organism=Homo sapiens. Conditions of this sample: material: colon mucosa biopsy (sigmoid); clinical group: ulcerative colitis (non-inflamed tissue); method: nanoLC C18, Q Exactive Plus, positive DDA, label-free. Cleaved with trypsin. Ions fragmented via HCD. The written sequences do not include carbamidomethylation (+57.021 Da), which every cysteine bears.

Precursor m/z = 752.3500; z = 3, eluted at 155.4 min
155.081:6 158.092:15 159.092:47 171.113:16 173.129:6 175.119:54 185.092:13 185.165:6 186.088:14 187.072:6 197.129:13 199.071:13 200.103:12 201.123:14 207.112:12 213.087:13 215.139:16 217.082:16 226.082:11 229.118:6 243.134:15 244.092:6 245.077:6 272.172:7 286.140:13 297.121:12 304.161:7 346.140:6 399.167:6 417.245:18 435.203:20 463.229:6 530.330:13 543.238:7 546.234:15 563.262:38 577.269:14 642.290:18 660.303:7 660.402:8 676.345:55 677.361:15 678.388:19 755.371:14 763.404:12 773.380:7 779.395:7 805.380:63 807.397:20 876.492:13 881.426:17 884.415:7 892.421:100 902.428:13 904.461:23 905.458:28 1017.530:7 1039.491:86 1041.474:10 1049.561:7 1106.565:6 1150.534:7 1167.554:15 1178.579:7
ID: ETWKDLEN[Deamidated]AQFSEIQMER, 0.75; else ETWKDLENAQFSEIQMER picked at isotope +1, 0.10; else ETWKDLENAQ[Deamidated]FSEIQMER, 0.10
Protein match: Thiol S-methyltransferase TMT1B (TMT1B, Q6UX53)
Position in protein: 207-224
Measured neutral mass: 2254.028 Da
Marked peaks for the first candidate: 892.421 = y7, 1039.491 = y8, 676.345 = y5, 175.119 = y1, 159.092 = W immonium, 563.262 = y4, 435.203 = y3, 642.290 = b5-H2O, 215.139 = LE-CO internal, 217.082 = SE internal, 546.234 = y4-NH3, 158.092 = y1-NH3, 243.134 = LE internal, 1167.554 = y9, 755.371 = b6-H2O, 201.123 = DL-CO internal, 199.071 = SE-H2O internal, 902.428 = b7, 213.087 = b2-H2O, 200.103 = AQ internal, 773.380 = b6, 304.161 = y2, 660.303 = b5, 884.415 = b7-H2O, 229.118 = DL internal, 187.072 = N[Deamidated]A internal, 245.077 = EN[Deamidated] internal, 399.167 = b3-H2O